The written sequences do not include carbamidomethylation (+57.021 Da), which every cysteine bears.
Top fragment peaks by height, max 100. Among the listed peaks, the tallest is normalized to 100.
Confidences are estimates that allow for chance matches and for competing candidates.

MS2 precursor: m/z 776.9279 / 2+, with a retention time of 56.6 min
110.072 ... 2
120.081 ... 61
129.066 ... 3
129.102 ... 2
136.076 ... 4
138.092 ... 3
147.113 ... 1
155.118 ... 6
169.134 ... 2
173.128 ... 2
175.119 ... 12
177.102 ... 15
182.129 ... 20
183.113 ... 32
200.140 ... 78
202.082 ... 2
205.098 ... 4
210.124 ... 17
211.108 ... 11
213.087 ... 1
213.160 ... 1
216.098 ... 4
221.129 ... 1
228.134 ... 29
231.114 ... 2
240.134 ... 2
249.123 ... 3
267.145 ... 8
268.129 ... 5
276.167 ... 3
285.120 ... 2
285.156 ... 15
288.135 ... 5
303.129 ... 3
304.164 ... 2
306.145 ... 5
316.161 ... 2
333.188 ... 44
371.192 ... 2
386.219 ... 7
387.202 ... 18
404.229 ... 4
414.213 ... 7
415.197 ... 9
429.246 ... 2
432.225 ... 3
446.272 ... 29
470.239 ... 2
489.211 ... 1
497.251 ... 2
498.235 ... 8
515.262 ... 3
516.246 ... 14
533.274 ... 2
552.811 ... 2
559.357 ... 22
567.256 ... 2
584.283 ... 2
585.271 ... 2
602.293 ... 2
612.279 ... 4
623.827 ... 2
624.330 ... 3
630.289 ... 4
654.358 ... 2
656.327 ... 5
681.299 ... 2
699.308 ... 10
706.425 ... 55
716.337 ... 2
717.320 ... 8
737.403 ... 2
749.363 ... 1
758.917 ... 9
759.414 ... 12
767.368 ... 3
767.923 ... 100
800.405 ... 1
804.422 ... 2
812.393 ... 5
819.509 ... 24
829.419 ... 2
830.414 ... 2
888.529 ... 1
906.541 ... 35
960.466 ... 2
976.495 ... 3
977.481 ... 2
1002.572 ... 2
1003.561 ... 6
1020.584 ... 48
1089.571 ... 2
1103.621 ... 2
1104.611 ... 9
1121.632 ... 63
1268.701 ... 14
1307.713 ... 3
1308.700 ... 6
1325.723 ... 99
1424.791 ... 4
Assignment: QVGFTNSIFIIGTR (99%)
Molecular formula: C71H113N19O20
Calculated monoisotopic mass: 1551.8409 Da
Precursor error: +0.2 ppm
Intensity explained: 83%
Bond coverage: 13 of 13
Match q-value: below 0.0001
Protein's organism: Cupriavidus necator
Residues whose order the peaks leave open: none
Matched peaks: 120.081 = Imm-F, 175.119 = y1, 177.102 = internal GF-CO, 200.140 = a2, 202.082 = internal NS, 205.098 = internal GF, 210.124 = b2-H2O, 211.108 = b2-NH3, 216.098 = internal TN, 221.129 = internal FT-CO, 228.134 = b2, 231.114 = internal FT-H2O, 249.123 = internal FT, 267.145 = b3-H2O, 268.129 = b3-NH3, 276.167 = y2, 285.120 = internal TNS-H2O, 285.156 = b3, 288.135 = internal GFT-H2O, 303.129 = internal TNS, 304.164 = internal VGF, 306.145 = internal GFT, 316.161 = y3-NH3, 333.188 = y3, 404.229 = a4, 414.213 = b4-H2O, 415.197 = b4-NH3, 429.246 = y4-NH3, 432.225 = b4, 446.272 = y4, 515.262 = b5-H2O, 516.246 = b5-NH3, 533.274 = b5, 552.811 = y10-NH3²⁺, 559.357 = y5, 630.289 = b6-NH3, 654.358 = y12-H2O²⁺, 706.425 = y6, 716.337 = b7-H2O, 717.320 = b7-NH3, 767.923 = parent-H2O²⁺, 819.509 = y7, 829.419 = b8-H2O, 888.529 = y8-H2O, 906.541 = y8, 976.495 = b9-H2O, 977.481 = b9-NH3, 1002.572 = y9-H2O, 1003.561 = y9-NH3, 1020.584 = y9, 1089.571 = b10-H2O, 1103.621 = y10-H2O, 1104.611 = y10-NH3, 1121.632 = y10, 1268.701 = y11, 1307.713 = y12-H2O, 1308.700 = y12-NH3, 1325.723 = y12, 1424.791 = y13

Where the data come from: The origin of the sample is Cupriavidus necator H16. The sample: strain: H16 (DSM 428); genome: GCA_000009285.2; material: whole cells; setting: chemostat steady state; medium: minimal medium, ammonium limitation (fructose carbon source); dilution rate: 0.25 per hour. Protease used: trypsin. The instrument in this experiment was Q Exactive HF; ions were fragmented by HCD.